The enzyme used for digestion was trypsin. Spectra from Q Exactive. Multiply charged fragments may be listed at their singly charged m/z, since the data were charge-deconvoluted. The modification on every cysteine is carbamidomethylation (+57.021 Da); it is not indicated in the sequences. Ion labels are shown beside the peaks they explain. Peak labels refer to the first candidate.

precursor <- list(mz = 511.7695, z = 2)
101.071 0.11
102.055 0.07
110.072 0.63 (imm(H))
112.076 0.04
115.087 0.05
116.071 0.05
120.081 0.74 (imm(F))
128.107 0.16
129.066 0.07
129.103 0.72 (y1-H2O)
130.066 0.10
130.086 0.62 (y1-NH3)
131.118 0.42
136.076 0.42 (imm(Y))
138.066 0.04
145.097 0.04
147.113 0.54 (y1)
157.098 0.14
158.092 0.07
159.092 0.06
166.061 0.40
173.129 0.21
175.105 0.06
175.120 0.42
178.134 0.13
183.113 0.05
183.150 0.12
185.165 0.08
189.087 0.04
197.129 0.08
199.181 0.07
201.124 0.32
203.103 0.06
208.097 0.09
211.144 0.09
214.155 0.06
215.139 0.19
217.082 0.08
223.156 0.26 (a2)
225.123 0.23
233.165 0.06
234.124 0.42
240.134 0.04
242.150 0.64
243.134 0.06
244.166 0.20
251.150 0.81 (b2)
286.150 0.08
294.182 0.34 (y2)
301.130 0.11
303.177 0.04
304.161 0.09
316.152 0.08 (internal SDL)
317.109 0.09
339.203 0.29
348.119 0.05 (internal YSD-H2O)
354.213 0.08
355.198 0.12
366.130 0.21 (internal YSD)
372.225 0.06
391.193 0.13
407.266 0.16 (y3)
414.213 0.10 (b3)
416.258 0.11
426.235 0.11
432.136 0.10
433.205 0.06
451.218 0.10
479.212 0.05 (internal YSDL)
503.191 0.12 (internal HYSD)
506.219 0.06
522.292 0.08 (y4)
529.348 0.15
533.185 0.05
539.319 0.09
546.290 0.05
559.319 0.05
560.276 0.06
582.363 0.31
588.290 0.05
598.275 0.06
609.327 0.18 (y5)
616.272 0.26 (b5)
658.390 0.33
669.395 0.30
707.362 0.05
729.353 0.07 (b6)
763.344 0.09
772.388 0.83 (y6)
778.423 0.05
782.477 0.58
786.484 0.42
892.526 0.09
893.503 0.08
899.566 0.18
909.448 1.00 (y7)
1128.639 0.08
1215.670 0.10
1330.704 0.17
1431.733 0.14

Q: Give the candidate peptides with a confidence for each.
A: LHYSDLFK
Chance of being right: 0.99

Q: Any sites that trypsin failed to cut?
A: Count: 0.

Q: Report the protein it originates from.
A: Uncharacterized protein (Tb06.30P15.360, Q586H9), residues 430 to 437.

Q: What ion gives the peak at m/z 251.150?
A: Peak at m/z 251.150, assigned b2: the first 2 residues (LH), charge 1+.